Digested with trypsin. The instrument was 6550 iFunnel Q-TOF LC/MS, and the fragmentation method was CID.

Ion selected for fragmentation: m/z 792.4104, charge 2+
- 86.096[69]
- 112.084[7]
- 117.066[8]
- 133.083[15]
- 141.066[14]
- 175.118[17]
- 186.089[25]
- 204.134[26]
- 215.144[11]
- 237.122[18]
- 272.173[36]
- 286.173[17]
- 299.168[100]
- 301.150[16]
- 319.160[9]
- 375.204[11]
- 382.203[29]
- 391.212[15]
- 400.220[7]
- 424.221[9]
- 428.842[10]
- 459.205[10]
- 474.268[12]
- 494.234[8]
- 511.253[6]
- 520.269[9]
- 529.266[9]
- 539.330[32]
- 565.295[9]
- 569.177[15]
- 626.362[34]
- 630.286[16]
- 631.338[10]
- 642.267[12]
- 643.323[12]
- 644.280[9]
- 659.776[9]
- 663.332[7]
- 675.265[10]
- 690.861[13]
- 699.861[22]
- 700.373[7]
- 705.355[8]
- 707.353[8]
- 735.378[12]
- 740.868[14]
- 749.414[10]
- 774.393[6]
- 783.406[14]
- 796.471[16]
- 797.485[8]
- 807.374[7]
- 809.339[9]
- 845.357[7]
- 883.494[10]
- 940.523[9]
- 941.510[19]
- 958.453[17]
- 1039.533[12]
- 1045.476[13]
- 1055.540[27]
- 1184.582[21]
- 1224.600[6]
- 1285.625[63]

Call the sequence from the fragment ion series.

The precursor m/z of 792.4104 at charge 2+ translates to a neutral mass of 1582.806 Da.

y series | from C-terminus | start H2O + H+ (19.018):
y1 175.118: +156.100 = R
y2 272.173: +97.055 = P
y ion 539.330: +267.157 = an unread stretch
y ion 626.362: +87.032 = S
y ion 796.471: +170.109 = a gap that could be A + V, or G + L/I
y ion 883.494: +87.023 = S
y ion 940.523: +57.029 = G
y ion 1055.540: +115.017 = D
y ion 1184.582: +129.042 = E
y ion 1285.625: +101.043 = T
Remainder from the last y ion to MH+: 298.19 = an unread stretch

b ladder from the N-terminus, baseline proton = 1.007:
b2 186.089: +185.082 = a gap that could be A + N, or G + Q
b3 299.168: +113.079 = L/I
b4 400.220: +101.052 = T
b5 529.266: +129.046 = E
b6 644.280: +115.014 = D
b ion 845.357: +201.077 = a gap that could be N + S
b ion 958.453: +113.096 = L/I
b ion 1045.476: +87.023 = S

Joining the ladders at b 845.357 and y 796.471: 57.01 = G

These singly charged ions give only part of the sequence: [gap 185.082]LTEDGSGLS[gap 267.157]PR. I and L are not distinguished.

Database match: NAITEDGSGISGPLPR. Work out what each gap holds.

Gap 185.082 -> NA (185.080)
Gap 267.157 -> GPL (267.158)
The peptide's calculated mass is 1582.795 Da.

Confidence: confident, 99%
Annotated peaks: 299.17: b(3); 86.10: imm(L/I); 1285.63: y(13); 272.17: y(2); 626.36: y(6); 539.33: y(5); 382.20: b(4)-H2O; 1055.54: y(11); 186.09: b(2); 699.86: y(14)++; 1184.58: y(12); 175.12: y(1); 958.45: b(10); 286.17: internal-AIT; 796.47: y(8); 783.41: precursor-H2O++; 690.86: y(14)-H2O++; 1045.48: b(11); 643.32: y(13)++; 735.38: y(15)++; 883.49: y(9); 459.21: internal-ITED; 529.27: b(5); 644.28: b(6); 940.52: y(10); 400.22: b(4); 845.36: b(9); 511.25: b(5)-H2O